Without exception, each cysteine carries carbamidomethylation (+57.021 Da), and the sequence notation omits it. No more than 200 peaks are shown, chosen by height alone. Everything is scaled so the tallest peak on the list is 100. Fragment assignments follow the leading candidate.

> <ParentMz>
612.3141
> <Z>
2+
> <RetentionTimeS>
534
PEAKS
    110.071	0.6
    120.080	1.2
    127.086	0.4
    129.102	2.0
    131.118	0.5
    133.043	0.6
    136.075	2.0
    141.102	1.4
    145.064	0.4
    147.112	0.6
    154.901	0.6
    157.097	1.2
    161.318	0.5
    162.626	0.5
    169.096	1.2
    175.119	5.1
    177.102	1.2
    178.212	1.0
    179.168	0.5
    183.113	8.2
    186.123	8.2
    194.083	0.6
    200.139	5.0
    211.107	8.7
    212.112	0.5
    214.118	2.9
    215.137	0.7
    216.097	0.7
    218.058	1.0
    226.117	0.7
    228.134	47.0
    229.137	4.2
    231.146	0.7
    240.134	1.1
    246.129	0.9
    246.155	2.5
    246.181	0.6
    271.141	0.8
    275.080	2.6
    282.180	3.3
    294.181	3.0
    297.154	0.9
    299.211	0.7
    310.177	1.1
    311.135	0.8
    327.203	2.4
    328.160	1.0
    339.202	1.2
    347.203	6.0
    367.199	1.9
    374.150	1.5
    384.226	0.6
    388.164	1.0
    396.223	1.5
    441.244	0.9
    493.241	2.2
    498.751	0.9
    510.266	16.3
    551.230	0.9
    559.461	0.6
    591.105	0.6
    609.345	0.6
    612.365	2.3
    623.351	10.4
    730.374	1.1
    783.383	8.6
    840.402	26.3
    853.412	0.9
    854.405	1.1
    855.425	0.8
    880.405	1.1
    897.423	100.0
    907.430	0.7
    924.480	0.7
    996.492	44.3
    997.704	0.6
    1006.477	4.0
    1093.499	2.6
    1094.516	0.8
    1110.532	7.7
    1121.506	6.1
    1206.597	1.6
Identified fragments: 175.119 = y1, 246.155 = y2, 347.203 = y3, 510.266 = y4, 623.351 = y5, 783.383 = y6, 840.402 = y7, 897.423 = y8, 996.492 = y9, 498.751 = y9(2+), 1110.532 = y10, 228.134 = b2, 327.203 = b3, 384.226 = b4, 441.244 = b5, 493.241 = y4-17, 880.405 = y8-17, 1093.499 = y10-17, 211.107 = b2-17, 310.177 = b3-17, 367.199 = b4-17, 200.139 = a2, 299.211 = a3, 129.102 = VG-28 internal, 157.097 = VG internal, 186.123 = NV-28 internal, 214.118 = NV internal, 218.058 = GC internal, 271.141 = NVG internal, 275.080 = GGC internal, 328.160 = NVGG internal, 374.150 = VGGC internal, 388.164 = GGCI internal, 133.043 = imm. C(cam), 136.075 = imm. Y, 212.112 = b2-17 M+1, 229.137 = b2 M+1
Putative peptide: LNVGGCIYTAR
Probability: 0.99
Competing matches: -
Mass error: +0.7 ppm
Matched intensity: 85%
Precursor neutral mass: 1222.614 Da
Order not shown by the fragments: none

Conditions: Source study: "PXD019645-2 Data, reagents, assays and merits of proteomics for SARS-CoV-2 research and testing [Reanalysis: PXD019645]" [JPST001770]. Cell line proteomes, deep-scale with peptide fractionation; LC-MS/MS on an Orbitrap Fusion Lumos; reanalysed with MaxQuant. Proteins were digested with trypsin. These spectra were measured on Orbitrap Fusion Lumos.